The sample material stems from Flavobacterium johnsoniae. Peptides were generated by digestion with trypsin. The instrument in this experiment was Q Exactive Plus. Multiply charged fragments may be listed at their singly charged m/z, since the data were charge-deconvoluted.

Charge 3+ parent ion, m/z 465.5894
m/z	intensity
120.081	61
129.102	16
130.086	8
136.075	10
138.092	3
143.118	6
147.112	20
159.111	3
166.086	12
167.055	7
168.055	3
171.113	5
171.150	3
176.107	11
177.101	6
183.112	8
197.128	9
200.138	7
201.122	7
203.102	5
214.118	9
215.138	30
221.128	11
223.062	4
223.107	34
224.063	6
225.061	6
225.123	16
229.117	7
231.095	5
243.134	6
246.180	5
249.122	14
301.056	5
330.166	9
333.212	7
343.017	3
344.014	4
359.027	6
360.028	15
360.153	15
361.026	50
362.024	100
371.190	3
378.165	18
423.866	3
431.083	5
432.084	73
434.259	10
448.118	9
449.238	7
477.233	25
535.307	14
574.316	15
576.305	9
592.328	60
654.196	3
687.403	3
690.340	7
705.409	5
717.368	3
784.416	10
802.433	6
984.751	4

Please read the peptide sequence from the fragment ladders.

The 3+ precursor at m/z 465.5894 corresponds to a neutral mass of 1393.746 Da.

y ions read from the C-terminal end; the starting point is water plus a proton (19.018):
y1 147.112: +128.094 = K
y2 246.180: +99.068 = V
y3 333.212: +87.032 = S
y4 434.259: +101.047 = T
y5 535.307: +101.048 = T
y6 592.328: +57.021 = G
y7 705.409: +113.081 = L/I
MH+ minus the last y ion: 689.34 = a stretch that the mass alone does not identify

b ladder as read from the N-terminus, with a proton (1.007) as the base:
b2 249.122: +248.115 = a gap that may be F + T (this step gives no order)
b3 378.165: +129.043 = E
b4 477.233: +99.068 = V
b5 576.305: +99.072 = V
b6 690.340: +114.035 = N

What the steps support is <gap 248.115>EVVNLGTTSVK; they leave the rest open. L is written for L/I.

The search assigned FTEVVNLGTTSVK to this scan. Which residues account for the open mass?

FT accounts for the 248.115 gap (calc. 248.116).
Peptide mass: 1393.745 Da (calculated).

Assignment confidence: 0.99
Peak assignments:
mz,ion
120.081,imm F
129.102,y1-H2O
130.086,y1-NH3
147.112,y1
221.128,a2
246.180,y2
249.122,b2
330.166,TEV internal
333.212,y3
360.153,b3-H2O
378.165,b3
434.259,y4
449.238,a4
477.233,b4
535.307,y5
574.316,y6-H2O
576.305,b5
592.328,y6
687.403,y7-H2O
690.340,b6
705.409,y7
802.433,y8-NH3